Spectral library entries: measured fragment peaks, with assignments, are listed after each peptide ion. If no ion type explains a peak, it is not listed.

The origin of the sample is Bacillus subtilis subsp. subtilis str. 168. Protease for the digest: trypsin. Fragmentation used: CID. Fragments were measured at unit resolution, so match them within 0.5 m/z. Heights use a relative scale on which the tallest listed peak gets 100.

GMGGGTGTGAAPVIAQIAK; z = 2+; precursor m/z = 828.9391
443.21[12] "b6-H2O"
459.40[8] "y4"
500.28[13] "b7-H2O"
530.41[27] "y5"
601.32[33] "b8-H2O"
602.36[9] "b8-H2O isotope"
643.52[17] "y6"
658.40[15] "b9-H2O"
706.68[6] "y16 2+"
726.21[26] "y17-H2O 2+"
729.37[44] "b10-H2O"
730.38[9] "b10-H2O isotope"
735.22[18] "y17 2+"
800.41[77] "b11-H2O or y18 2+"
819.97[12] "p-H2O 2+"
839.62[100] "y8"
840.65[25] "y8 isotope"
910.67[90] "y9"
911.76[35] "y9 isotope"
981.87[27] "y10"
982.74[14] "y10 isotope"
996.63[9] "b13-H2O"
1014.59[8] "b13"
1038.74[96] "y11"
1039.79[38] "y11 isotope"
1109.70[12] "b14-H2O"
1127.64[12] "b14"
1139.82[31] "y12"
1140.87[12] "y12 isotope"
1178.84[8] "y13-H2O"
1180.71[6] "b15-H2O"
1196.79[36] "y13"
1197.79[21] "y13 isotope"
1297.92[7] "y14"
1308.76[7] "b16-H2O"
1326.85[7] "b16"
1421.96[6] "b17-H2O"
1439.87[7] "b17"
How sure: almost certain